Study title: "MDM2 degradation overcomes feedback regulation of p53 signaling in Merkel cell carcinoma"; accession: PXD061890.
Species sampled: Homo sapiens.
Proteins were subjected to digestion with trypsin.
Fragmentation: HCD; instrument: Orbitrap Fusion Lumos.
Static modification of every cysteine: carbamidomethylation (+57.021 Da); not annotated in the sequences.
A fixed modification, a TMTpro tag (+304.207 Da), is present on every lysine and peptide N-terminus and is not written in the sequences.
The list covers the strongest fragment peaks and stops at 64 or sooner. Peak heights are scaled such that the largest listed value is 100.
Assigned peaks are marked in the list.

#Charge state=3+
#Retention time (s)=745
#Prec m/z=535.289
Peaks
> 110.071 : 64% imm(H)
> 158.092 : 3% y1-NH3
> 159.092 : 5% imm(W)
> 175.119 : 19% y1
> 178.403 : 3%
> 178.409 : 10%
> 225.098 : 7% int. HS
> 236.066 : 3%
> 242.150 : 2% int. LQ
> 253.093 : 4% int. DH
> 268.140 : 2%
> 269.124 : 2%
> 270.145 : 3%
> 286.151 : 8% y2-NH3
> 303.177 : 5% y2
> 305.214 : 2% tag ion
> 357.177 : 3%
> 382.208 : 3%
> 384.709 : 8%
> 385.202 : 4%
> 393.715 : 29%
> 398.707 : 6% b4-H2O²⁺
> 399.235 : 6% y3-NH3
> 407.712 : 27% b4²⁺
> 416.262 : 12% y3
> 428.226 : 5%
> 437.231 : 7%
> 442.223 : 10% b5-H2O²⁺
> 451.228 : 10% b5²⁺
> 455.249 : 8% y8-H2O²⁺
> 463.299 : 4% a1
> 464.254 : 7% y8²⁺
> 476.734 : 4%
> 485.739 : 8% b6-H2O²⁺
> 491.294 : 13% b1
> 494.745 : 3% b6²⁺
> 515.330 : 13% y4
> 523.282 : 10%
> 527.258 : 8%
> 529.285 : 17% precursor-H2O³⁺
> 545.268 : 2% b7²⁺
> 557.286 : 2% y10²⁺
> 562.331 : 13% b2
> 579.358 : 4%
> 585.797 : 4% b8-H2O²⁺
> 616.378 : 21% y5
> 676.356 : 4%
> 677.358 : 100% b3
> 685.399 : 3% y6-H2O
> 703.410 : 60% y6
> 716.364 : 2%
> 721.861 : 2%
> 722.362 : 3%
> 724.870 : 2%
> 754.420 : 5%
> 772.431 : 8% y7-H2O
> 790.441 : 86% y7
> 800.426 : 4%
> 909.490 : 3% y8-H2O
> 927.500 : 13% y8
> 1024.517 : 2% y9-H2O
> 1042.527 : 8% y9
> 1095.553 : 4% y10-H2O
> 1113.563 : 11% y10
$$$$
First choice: WADHSSTVLQR, 0.99
Modifications: only the fixed ones; Formula: C64[13C]7H111N19[15N]2O21; Calculated monoisotopic mass: 1602.8439 Da; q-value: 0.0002; Source protein: Kelch-like protein 36 (KLHL36, Q8N4N3); Protein positions: 25-35; Organism: Homo sapiens; Observed mass: 1602.845 Da